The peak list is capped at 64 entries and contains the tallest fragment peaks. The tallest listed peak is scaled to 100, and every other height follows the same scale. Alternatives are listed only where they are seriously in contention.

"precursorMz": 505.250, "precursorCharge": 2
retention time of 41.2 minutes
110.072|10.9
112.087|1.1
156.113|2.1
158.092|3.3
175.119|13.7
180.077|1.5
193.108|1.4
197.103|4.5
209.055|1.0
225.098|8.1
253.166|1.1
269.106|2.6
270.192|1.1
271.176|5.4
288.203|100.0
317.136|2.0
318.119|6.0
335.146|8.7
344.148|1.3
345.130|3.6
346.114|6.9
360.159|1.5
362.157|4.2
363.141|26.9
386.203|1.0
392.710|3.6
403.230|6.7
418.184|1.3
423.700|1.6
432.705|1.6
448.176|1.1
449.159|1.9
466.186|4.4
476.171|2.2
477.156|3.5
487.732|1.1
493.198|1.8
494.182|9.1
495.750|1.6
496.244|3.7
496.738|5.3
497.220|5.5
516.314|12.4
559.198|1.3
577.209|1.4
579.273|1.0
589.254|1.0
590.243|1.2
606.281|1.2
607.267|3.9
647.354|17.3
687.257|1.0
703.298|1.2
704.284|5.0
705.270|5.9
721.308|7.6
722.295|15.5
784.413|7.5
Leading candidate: (pyro)-QNHMLDLR [99%]
PTMs: cyclisation to pyroglutamate on the N-terminus | Calculated mass: 1008.4811 Da | Cleavages seen: 6 of 7 | Source protein: Glucokinase regulatory protein (GCKR, Q14397)
Annotation:
110.072  immonium H
112.087  immonium R-NH3
158.092  y1-NH3
175.119  y1
209.055  b2-NH3
269.106  int HM
270.192  y2-H2O
271.176  y2-NH3
288.203  y2
335.146  a3
345.130  b3-H2O
346.114  b3-NH3
360.159  int MLD
363.141  b3
386.203  y3-NH3
392.710  y6++
403.230  y3
466.186  a4
476.171  b4-H2O
477.156  b4-NH3
494.182  b4
496.244  parent-H2O++
496.738  parent-NH3++
497.220  int HMLD
516.314  y4
579.273  a5
589.254  b5-H2O
590.243  b5-NH3
607.267  b5
647.354  y5
704.284  b6-H2O
705.270  b6-NH3
722.295  b6
784.413  y6

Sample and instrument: Source organism: Homo sapiens. The experiment used HCD for fragmentation.